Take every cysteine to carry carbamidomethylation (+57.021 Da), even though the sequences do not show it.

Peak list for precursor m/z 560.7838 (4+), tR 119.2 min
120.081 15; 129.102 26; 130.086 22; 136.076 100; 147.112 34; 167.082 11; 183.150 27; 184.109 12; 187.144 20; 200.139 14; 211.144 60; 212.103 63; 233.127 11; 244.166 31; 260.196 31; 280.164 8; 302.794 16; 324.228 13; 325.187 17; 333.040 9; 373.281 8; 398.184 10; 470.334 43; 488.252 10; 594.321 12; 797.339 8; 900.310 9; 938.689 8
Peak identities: 120.081 (F immonium), 129.102 (y1-H2O), 130.086 (y1-NH3), 136.076 (Y immonium), 147.112 (y1), 183.150 (int(LP-CO)), 184.109 (int(PN-CO)), 187.144 (y3++), 211.144 (int(LP)), 212.103 (int(PN)), 233.127 (a2), 260.196 (y2), 324.228 (int(LPL)), 325.187 (int(PNL)), 373.281 (y3), 398.184 (int(PYH)), 470.334 (y4), 488.252 (b4), 797.339 (int(PYHFHD))
Best match: YPNLPYHFHDNDSGLPLIK (90%)
Error: -0.0 ppm
Matched intensity: 82%
Bonds covered: 5 of 18
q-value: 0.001
Measured neutral mass: 2239.106 Da
Order taken from the database: Y1-L4, P5-L15

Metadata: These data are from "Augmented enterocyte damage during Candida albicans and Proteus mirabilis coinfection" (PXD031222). Species listed for the study: Candida albicans and Proteus mirabilis HI4320. Sample details: strain: HI4320; medium: KBM cell culture medium; treatment: none (unconditioned medium); time: 5 h. The digesting enzyme was trypsin. MS used: Q Exactive HF.